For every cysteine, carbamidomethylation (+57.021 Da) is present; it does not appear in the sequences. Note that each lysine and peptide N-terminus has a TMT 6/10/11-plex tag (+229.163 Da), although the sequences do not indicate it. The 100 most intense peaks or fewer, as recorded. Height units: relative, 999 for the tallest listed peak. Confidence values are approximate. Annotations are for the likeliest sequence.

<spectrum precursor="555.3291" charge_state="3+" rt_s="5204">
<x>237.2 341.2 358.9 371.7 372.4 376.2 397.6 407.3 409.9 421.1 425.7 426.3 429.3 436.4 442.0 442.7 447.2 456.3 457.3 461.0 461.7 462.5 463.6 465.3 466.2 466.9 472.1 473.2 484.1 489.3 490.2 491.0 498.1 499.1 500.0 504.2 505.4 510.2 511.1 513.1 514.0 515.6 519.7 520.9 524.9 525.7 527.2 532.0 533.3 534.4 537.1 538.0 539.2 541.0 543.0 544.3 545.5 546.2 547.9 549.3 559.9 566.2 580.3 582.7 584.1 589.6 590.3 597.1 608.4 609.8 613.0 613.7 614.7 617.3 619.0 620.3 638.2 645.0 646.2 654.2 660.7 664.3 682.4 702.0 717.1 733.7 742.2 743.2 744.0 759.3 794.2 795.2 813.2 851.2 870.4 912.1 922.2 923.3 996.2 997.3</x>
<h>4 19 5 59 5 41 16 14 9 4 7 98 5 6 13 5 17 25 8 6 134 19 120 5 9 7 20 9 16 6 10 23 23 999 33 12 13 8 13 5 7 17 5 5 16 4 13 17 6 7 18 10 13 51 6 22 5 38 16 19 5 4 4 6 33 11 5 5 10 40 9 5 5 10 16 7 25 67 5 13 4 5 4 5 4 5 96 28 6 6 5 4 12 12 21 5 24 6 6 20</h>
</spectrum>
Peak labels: 742.2: y6; 371.7: y6(2+); 870.4: y8; 584.1: b4; 426.3: b7(2+); 922.2: b8; 461.7: b8(2+); 743.2: y6 isotope; 923.3: b8 isotope
Candidates, best first: {"EGPAPLGAPLPIFR": "strong, 90%"}
Molecular formula: C76[13C]4H127N18[15N]O19
Calculated mass: 1662.9660 Da
Mass error: -0.3 ppm
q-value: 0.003
Protein match: Fatty acid desaturase 3 (Fads3, Q9JJE7)
Position in protein: 15-28
Measured neutral mass: 1662.965 Da

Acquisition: Organism of origin: Mus musculus. The peptides come from proteins digested with trypsin. Ions fragmented via CID. The fragment scans are low resolution (about ±0.5 m/z).